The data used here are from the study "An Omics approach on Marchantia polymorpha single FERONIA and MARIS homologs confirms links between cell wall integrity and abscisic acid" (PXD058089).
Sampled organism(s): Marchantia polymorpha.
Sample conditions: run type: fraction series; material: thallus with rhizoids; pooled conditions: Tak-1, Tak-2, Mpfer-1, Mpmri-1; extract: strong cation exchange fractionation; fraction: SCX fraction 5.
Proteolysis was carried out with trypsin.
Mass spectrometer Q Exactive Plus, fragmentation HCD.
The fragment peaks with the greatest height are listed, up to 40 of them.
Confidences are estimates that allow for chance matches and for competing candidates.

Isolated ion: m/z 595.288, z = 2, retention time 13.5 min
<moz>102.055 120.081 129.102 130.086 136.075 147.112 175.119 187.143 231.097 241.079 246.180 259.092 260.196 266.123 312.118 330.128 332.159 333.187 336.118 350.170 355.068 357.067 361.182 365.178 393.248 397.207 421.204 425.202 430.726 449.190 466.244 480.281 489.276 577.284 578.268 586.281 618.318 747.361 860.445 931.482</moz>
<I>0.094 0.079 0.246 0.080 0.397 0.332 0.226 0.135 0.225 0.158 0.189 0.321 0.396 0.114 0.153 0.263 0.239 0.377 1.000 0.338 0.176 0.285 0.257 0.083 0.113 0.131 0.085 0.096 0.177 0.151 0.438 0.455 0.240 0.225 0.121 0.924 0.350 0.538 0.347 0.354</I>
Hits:
#1 EEALEEKGER (99%)
Mods: none
Formula: C48H80N14O21
Theoretical neutral mass: 1188.5622 Da
Intensity explained: 48%
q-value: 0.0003
Precursor neutral mass: 1188.561 Da
Assigned peaks:
175.12	y1 +R
361.18	y3 +GE
489.28	y4 +K
618.32	y5 +E
747.36	y6 +E
860.45	y7 +L
430.73	y7++
931.48	y8 +A
466.24	y8++
259.09	b2 +EE
330.13	b3 +A
365.18	y6-H2O++
241.08	b2-H2O
312.12	b3-H2O
425.20	b4-H2O
102.06	a1
231.10	a2
586.28	precursor-H2O++